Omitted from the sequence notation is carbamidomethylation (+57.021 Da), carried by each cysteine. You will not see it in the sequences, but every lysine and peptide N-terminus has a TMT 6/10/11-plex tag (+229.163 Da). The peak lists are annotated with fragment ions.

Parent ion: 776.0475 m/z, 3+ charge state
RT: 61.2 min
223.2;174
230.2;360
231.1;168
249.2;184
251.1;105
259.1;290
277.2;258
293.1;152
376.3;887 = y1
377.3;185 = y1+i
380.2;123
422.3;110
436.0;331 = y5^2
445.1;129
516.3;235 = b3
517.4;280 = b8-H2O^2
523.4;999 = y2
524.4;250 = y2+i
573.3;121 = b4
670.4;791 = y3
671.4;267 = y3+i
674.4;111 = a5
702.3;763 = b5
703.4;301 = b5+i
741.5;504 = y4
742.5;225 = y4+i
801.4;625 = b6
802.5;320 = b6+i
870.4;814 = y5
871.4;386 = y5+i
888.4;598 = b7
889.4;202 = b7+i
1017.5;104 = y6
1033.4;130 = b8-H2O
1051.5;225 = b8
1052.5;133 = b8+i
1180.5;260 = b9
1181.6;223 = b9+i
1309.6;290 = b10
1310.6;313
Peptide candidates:
1) NGDGEVSYEEFEAFFK (0.99)
Chemical formula: C101[13C]8H154N20[15N]2O34; Theoretical neutral mass: 2325.1207 Da; Precursor error: -0.0 ppm; Share of listed intensity explained: 82%; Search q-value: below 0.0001; Observed mass: 2325.121 Da; Order not shown by the fragments: N1-D3

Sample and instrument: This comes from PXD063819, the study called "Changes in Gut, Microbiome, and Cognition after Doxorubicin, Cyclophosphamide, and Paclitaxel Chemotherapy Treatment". Source organism: Mus musculus. Proteins were cut into peptides with trypsin. The peptides were measured on Orbitrap Eclipse. Expect fragment mass errors of up to 0.5 m/z.